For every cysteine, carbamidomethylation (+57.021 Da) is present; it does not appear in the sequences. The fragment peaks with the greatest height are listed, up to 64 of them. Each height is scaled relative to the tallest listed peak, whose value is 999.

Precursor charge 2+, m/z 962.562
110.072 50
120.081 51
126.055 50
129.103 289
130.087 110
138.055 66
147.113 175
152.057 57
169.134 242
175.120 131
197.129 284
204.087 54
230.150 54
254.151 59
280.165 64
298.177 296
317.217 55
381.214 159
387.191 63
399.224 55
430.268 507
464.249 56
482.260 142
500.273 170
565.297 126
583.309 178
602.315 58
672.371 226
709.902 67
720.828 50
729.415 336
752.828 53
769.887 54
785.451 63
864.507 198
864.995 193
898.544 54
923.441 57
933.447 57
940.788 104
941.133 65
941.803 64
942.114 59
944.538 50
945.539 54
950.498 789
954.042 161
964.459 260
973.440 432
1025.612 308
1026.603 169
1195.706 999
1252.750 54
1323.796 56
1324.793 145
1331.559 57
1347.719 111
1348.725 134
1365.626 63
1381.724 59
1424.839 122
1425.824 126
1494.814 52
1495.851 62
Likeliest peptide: PVTTTTKPVTIINQPSVK
Probability correct: 0.99
Runners-up: -
Chemical formula: C86H150N22O27
Theoretical neutral mass: 1923.1041 Da
Intensity explained: 52%
Backbone bonds with an ion: 11 of 17
Source protein: Collagen alpha-3(VI) chain (COL6A3, P12111)
Species: Homo sapiens
Measured neutral mass: 1923.109 Da
Annotation:
1195.706 → y11
430.268 → y4
729.415 → b7
298.177 → b3
129.103 → y1-H2O
197.129 → b2
169.134 → a2
672.371 → y6
864.507 → y16++
583.309 → b6-H2O
147.113 → y1
500.273 → b5
954.042 → precursor-NH3++
381.214 → b4-H2O
482.260 → b5-H2O
1424.839 → y13
130.087 → y1-NH3
280.165 → b3-H2O
785.451 → y7
1323.796 → y12
399.224 → b4
1252.750 → b12
898.544 → y8
230.150 → int. TK

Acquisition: organism=Homo sapiens. Sample conditions: material: cells; extract: HLA class I bound peptides (immunoprecipitation); fraction: SCX fraction 2. Fragmentation mode: HCD.